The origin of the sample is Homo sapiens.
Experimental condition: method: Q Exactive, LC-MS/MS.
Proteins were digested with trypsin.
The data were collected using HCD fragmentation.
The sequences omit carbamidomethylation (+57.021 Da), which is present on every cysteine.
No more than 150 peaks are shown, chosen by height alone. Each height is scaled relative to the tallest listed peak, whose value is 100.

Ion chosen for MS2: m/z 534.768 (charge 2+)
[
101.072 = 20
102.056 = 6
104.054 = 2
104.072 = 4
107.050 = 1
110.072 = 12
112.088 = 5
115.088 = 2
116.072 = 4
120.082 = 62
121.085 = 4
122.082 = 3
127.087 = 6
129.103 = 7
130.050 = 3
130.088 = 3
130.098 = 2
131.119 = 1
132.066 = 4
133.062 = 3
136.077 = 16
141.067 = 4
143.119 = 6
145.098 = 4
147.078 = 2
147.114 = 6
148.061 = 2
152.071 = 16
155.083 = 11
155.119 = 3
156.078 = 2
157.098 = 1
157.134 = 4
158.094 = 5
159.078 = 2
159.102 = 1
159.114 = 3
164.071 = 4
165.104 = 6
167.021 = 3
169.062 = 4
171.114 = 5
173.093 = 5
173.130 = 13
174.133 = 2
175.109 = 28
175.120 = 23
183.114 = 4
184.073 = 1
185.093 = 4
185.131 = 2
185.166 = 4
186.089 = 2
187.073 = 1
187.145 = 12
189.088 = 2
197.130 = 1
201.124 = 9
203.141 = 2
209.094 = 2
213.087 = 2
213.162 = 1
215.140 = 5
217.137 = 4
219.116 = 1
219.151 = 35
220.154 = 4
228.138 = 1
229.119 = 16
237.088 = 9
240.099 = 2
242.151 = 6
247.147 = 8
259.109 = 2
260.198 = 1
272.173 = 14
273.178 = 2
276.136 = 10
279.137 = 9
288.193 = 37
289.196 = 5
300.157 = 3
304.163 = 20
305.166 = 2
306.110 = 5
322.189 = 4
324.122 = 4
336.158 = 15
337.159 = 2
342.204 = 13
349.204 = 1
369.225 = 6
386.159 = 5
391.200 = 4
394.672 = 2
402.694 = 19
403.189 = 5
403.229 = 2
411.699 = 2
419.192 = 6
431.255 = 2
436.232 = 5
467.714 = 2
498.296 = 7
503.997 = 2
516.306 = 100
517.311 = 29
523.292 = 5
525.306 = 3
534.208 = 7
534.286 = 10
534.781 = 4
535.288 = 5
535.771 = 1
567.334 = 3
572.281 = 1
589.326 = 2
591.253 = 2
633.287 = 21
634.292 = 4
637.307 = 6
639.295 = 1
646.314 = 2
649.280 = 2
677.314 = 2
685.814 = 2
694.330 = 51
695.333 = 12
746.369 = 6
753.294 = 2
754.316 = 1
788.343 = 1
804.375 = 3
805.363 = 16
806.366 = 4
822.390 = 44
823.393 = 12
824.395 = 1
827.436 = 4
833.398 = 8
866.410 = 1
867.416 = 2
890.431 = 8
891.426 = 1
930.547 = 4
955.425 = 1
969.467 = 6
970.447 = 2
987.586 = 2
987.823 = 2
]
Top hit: VFQGNSNFR
Chance of being right: 99%
Other contenders: nothing close
Modified residues: none
Chemical formula: C47H69N15O14
Bonds covered: 7 of 8
Protein match: Discoidin, CUB and LCCL domain-containing protein 1 (DCBLD1, Q8N8Z6)
Position in protein: 368-376
Measured neutral mass: 1067.521 Da
Stretches of unproven order: N5-S6
Annotation:
m/z 101.07: immonium Q
m/z 112.09: immonium R-NH3
m/z 120.08: immonium F
m/z 121.09: immonium F iso1
m/z 158.09: y1-NH3
m/z 175.12: y1
m/z 219.15: a2
m/z 220.15: a2 iso1
m/z 247.15: b2
m/z 322.19: y2
m/z 402.69: y7-H2O^2
m/z 403.19: y7-NH3^2
m/z 411.70: y7^2
m/z 436.23: y3
m/z 637.31: y5
m/z 677.31: y6-NH3
m/z 694.33: y6
m/z 695.33: y6 iso1
m/z 804.38: y7-H2O
m/z 805.36: y7-NH3
m/z 806.37: y7-NH3 iso1
m/z 822.39: y7
m/z 823.39: y7 iso1
m/z 824.40: y7 iso2
m/z 969.47: y8